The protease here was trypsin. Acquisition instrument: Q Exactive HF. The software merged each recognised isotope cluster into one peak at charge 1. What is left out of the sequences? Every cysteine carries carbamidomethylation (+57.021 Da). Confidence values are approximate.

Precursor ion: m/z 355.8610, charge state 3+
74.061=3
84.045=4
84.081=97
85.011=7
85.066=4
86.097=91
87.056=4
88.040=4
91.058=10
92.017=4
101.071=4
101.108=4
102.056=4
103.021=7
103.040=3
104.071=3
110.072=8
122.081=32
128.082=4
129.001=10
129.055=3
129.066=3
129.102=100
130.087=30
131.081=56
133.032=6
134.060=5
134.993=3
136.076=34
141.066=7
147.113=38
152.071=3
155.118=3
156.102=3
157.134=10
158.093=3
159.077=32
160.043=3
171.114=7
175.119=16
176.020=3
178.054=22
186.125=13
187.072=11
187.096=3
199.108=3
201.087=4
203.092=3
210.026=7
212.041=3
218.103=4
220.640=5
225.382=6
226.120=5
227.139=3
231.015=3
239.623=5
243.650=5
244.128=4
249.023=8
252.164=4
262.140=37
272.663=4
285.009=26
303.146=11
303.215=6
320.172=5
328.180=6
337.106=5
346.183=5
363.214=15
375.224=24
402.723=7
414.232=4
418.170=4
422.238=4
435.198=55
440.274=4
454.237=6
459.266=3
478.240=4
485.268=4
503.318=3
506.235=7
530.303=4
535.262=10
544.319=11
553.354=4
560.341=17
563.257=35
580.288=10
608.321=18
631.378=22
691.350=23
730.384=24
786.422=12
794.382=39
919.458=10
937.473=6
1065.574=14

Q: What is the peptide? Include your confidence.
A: YRDAGKIDK
P(correct): 0.99
Close rivals: none in contention

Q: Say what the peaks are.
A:
| m/z | ion |
|---|---|
| 74.061 | y1^2 |
| 84.081 | immonium K-17 |
| 86.097 | immonium L/I |
| 88.040 | immonium D |
| 101.108 | immonium K |
| 129.102 | y1-18 |
| 130.087 | y1-17 |
| 136.076 | immonium Y |
| 147.113 | y1 |
| 218.103 | b3^2 |
| 243.650 | y4-17^2 |
| 244.128 | y2-18 |
| 252.164 | y4^2 |
| 262.140 | y2 |
| 303.146 | b2-17 |
| 320.172 | b2 |
| 346.183 | b6^2 |
| 375.224 | y3 |
| 402.723 | b7^2 |
| 414.232 | int GKID |
| 418.170 | b3-17 |
| 435.198 | b3 |
| 478.240 | a4 |
| 503.318 | y4 |
| 506.235 | b4 |
| 535.262 | a5 |
| 560.341 | y5 |
| 563.257 | b5 |
| 631.378 | y6 |
| 691.350 | b6 |
| 786.422 | b7-18 |
| 919.458 | b8 |
| 1065.574 | p |

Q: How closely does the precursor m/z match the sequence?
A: The calculated value is m/z 355.8611, and the resulting error is -0.3 ppm.